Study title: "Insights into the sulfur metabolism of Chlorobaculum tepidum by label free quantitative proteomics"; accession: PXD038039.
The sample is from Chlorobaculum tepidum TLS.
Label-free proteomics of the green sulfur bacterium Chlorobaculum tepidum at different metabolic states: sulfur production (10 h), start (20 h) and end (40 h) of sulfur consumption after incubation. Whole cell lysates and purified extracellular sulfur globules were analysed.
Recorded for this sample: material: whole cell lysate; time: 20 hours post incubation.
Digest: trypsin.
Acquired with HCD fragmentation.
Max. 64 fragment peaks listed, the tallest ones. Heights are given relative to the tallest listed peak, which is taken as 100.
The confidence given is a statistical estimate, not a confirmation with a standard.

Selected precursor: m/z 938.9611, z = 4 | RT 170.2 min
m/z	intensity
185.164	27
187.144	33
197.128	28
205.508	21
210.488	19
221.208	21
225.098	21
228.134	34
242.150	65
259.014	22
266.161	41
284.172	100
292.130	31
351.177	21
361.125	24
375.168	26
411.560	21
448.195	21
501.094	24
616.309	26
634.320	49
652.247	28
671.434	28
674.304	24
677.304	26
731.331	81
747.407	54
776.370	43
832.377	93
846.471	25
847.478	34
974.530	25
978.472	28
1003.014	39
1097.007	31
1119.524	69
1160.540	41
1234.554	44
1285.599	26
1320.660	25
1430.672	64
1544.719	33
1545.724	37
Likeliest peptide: IGATYQLVQNMTLGATYFHVNPVDSSLTGSTSDHK (probable, 90%)
Modified residues: none | Formula: C164H254N44O55S | Mass error: +0.0 ppm | Bond coverage: 15 of 34 | Protein match: Porin domain-containing protein (CT0893, Q8KE01) | Precursor neutral mass: 3751.815 Da
Assigned peaks:
185.164	27	?
187.144	33	?
197.128	28	PV internal
205.508	21	?
210.488	19	?
221.208	21	?
225.098	21	?
228.134	34	VQ internal
242.150	65	b3
259.014	22	?
266.161	41	y2-H2O
284.172	100	y2
292.130	31	YQ internal
351.177	21	HVN internal
361.125	24	?
375.168	26	?
411.560	21	?
448.195	21	YFH internal
501.094	24	?
616.309	26	b6-H2O
634.320	49	b6
652.247	28	?
671.434	28	?
674.304	24	y6
677.304	26	?
731.331	81	y7
747.407	54	b7
776.370	43	?
832.377	93	y8
846.471	25	b8
847.478	34	?
974.530	25	b9
978.472	28	?
1003.014	39	?
1097.007	31	?
1119.524	69	y11
1160.540	41	y22++
1234.554	44	y12
1285.599	26	?
1320.660	25	b12
1430.672	64	y14
1544.719	33	y15
1545.724	37	y15 isotope